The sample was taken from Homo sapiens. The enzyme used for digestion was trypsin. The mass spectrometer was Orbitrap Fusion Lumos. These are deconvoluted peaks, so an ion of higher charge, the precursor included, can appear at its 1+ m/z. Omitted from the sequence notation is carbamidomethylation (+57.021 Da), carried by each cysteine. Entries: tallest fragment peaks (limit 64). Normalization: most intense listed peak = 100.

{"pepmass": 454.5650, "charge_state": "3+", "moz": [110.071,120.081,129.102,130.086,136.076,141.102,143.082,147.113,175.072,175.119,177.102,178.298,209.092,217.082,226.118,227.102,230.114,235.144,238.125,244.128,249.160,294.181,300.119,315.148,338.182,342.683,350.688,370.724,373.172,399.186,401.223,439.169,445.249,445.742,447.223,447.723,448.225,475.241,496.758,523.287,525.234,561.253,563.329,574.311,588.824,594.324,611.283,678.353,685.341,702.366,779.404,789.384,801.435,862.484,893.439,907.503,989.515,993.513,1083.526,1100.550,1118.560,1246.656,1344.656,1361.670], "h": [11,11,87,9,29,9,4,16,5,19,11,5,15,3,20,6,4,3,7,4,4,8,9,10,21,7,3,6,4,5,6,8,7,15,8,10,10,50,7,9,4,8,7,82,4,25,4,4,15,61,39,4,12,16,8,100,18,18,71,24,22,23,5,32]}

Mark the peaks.
110.071 [imm(H)], 136.076 [imm(Y)], 175.119 [y1], 217.082 [internal ES], 226.118 [b2-H2O], 227.102 [b2-NH3], 238.125 [y3++], 244.128 [b2], 338.182 [y2], 373.172 [b3], 401.223 [y6++], 475.241 [y3], 561.253 [b5], 574.311 [y4], 685.341 [y5-NH3], 702.366 [y5], 801.435 [y6], 989.515 [y8], 1100.550 [y9-H2O], 1118.560 [y9], 1246.656 [y10]

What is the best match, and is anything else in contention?
1. DKESTVQVHYR	99%

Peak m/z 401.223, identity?
The ion y6++ accounts for m/z 401.223: the last 6 residues (VQVHYR), charge 2+.

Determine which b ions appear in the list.
b2, b3 and b5.